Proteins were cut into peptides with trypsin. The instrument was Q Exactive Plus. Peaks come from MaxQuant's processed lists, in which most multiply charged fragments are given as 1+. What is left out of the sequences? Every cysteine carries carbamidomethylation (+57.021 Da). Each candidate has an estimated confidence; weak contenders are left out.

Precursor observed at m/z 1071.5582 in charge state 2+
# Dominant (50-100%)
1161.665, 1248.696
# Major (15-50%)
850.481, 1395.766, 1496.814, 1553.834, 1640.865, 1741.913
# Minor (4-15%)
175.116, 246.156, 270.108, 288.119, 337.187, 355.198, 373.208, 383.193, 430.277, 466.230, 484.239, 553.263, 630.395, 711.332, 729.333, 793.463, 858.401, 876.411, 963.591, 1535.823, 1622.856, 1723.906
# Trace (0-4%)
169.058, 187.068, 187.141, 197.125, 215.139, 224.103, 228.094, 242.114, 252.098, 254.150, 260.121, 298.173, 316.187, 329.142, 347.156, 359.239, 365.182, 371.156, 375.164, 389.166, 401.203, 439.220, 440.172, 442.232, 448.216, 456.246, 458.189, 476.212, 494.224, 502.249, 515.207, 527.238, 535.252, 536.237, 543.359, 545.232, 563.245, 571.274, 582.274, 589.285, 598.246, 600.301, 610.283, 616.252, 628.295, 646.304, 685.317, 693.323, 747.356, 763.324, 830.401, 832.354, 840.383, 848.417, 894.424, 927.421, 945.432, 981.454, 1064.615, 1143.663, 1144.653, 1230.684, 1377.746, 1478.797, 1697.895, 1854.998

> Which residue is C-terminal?
Residue: arginine (R).

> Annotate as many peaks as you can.
215.139 → int(TI)
246.156 → y2
260.121 → a3
270.108 → b3-18
288.119 → b3
316.187 → int(TIT)
347.156 → int(TSGT)
359.239 → y3
373.208 → a4
383.193 → b4-18
401.203 → b4
430.277 → y4
484.239 → b5-18
502.249 → b5
543.359 → y5
571.274 → b6-18
589.285 → b6
628.295 → b7-18
630.395 → y6
646.304 → b7
747.356 → b8
793.463 → y7
850.481 → y8
876.411 → b9-18
894.424 → b9
981.454 → b10
1064.615 → y10
1143.663 → y11-18
1161.665 → y11
1230.684 → y12-18
1248.696 → y12
1377.746 → y13-18
1395.766 → y13
1478.797 → y14-18
1496.814 → y14
1535.823 → y15-18
1553.834 → y15
1622.856 → y16-18
1640.865 → y16
1723.906 → y17-18
1741.913 → y17
1854.998 → y18

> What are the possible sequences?
EGTITSGTFSPTLGYSIALAR (very high)